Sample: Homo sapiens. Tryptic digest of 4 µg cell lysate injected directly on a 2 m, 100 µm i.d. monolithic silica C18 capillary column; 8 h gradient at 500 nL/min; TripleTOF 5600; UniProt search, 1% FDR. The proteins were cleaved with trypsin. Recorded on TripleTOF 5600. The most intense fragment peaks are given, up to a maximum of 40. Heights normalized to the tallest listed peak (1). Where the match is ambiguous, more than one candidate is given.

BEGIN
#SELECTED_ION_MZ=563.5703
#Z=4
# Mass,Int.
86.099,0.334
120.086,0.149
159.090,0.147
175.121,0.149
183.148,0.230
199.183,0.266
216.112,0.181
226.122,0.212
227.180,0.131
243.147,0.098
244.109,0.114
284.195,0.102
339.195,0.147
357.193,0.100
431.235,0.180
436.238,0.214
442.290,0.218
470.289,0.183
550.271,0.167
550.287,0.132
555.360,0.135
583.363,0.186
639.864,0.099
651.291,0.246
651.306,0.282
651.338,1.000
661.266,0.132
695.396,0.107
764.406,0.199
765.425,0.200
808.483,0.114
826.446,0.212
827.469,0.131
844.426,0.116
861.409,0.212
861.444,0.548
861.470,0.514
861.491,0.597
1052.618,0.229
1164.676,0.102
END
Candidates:
1. LLGWIQNKVPQLPITNFNR, probability 99%
PTMs: none | Formula: C105H167N29O26 | Explained intensity: 37% | Bonds covered: 9 of 18 | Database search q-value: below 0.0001 | From protein: Filamin-C (FLNC, Q14315) | Species: Homo sapiens
Peaks accounted for: imm. L/I at 86.10; imm. W at 159.09; y1 at 175.12; a2 at 199.18; b2 at 227.18; b3 at 284.20; internal LGW at 357.19; y7 2+ at 431.24; y3 at 436.24; y4 at 550.27; b5 at 583.36; y6 at 764.41; y14-NH3 2+ at 826.45; y7-NH3 at 844.43; y7 at 861.47; b9 at 1052.62